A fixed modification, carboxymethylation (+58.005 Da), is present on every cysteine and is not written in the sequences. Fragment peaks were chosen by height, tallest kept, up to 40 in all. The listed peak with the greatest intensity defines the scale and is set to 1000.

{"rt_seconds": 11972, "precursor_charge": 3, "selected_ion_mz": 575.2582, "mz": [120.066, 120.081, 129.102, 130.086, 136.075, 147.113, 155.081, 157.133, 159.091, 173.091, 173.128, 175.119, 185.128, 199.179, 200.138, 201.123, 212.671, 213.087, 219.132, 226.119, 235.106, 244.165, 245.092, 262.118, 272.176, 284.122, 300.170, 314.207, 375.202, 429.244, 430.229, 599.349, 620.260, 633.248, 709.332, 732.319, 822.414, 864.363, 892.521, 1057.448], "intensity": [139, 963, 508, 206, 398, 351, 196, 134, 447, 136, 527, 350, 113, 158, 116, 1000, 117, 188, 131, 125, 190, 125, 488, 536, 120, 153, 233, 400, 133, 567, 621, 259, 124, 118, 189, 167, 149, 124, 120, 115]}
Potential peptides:
* LSDFGFSCHLEPGEK | high, 90%
Calculated mass: 1722.7559 Da; Share of listed intensity explained: 40%; Backbone bonds with an ion: 4 of 14; Source protein: phosphorylase kinase (PHKG2, U3B623)
Labelled peaks:
147.113 y1 +K
430.229 y4 +PGE
1057.448 y9
201.123 b2 +LS
129.102 y1-H2O
130.086 y1-NH3
173.128 a2
284.122 internal EPG
120.081 Imm-F

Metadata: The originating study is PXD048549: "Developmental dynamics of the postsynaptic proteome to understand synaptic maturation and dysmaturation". Species listed for the study: Callithrix jacchus and Mus musculus. The study tracks how the protein composition of the postsynaptic density changes during brain development in mice (2 to 12 weeks) and common marmosets (0 to 24 months) using label-free proteomics of purified postsynaptic density fractions. This dataset holds a single marmoset brain run, so it supports no within-dataset comparison. Conditions of this sample: health: normal; time: adult; extract: postsynaptic density fraction. The proteins underwent trypsin digestion. Recorded with HCD fragmentation (instrument: Q Exactive HF-X).